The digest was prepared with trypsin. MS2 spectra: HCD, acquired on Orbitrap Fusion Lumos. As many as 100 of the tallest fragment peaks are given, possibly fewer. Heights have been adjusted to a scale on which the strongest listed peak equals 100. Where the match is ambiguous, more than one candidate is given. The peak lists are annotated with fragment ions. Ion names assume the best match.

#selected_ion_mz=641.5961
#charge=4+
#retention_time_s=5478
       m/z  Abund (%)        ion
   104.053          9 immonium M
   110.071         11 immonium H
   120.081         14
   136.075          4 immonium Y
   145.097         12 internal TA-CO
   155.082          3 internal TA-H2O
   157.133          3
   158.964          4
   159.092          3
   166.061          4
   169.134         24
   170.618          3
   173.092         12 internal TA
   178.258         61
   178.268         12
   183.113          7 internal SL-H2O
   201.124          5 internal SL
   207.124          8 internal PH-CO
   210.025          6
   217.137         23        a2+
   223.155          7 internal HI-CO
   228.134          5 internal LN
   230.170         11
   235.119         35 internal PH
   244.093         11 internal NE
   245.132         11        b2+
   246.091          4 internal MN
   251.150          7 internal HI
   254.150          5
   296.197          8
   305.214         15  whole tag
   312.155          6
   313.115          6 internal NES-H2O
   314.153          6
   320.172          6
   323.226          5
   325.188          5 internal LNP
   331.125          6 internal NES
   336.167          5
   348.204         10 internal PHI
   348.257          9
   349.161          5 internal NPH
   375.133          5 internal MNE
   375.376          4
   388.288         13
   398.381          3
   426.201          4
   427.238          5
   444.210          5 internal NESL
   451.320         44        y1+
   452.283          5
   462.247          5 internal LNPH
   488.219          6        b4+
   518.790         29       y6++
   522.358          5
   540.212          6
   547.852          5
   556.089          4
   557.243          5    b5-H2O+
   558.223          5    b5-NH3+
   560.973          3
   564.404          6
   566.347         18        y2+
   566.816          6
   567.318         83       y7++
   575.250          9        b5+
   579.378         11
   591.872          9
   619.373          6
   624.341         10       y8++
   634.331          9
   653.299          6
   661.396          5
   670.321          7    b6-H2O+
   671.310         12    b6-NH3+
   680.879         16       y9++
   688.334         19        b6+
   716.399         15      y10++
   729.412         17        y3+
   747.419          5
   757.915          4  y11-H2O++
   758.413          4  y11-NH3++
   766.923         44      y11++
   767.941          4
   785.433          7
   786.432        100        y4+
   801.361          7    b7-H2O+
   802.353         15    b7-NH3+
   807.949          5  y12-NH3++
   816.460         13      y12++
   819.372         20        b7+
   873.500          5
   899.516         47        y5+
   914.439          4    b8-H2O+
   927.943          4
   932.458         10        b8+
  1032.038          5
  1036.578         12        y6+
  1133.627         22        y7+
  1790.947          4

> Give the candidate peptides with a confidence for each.
LMNESLMLVTALNPHIGYDK(tmtpro) - 99%